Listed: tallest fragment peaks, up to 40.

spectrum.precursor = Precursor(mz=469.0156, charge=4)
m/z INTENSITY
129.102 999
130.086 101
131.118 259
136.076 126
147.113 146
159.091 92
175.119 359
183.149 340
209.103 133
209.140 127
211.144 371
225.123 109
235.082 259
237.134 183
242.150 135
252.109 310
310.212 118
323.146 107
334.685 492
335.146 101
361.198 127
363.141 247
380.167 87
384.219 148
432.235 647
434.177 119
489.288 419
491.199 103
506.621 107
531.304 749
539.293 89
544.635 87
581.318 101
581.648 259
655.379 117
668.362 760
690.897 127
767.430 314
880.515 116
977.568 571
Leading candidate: LQNHAGFKPLVHVAWR
Estimated confidence: 99%
Modifications: none | Formula: C88H133N27O19 | Error: +3.3 ppm | Protein: Peptidoglycan-binding protein CsiV (VSAL_II0697, B6ERW7) | Position in protein: 84-99 | Protein's organism: Aliivibrio salmonicida | Observed mass: 1872.033 Da
Matched peaks: [(175.119, "y1"), (361.198, "y2"), (432.235, "y3"), (531.304, "y4"), (668.362, "y5"), (334.685, "y5²⁺"), (767.430, "y6"), (384.219, "y6²⁺"), (880.515, "y7"), (977.568, "y8"), (489.288, "y8²⁺"), (655.379, "y11²⁺"), (690.897, "y12²⁺"), (506.621, "y13³⁺"), (544.635, "y14³⁺"), (242.150, "b2"), (225.123, "b2-NH3"), (183.149, "int. PL-CO"), (209.103, "int. HA"), (209.140, "int. VH-CO"), (211.144, "int. PL"), (237.134, "int. VH"), (252.109, "int. NH"), (310.212, "int. PLV"), (323.146, "int. NHA"), (380.167, "int. QNH"), (159.091, "immonium W")]

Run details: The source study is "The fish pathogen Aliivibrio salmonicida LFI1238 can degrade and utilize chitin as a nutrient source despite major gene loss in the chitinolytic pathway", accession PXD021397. Species sampled: Aliivibrio salmonicida LFI1238. Recorded for this sample: strain: LFI1238; medium: minimal medium with 1% beta-chitin as sole carbon source; time: mid-exponential phase. Cleaved with trypsin. Instrument = Q Exactive; fragmentation = HCD.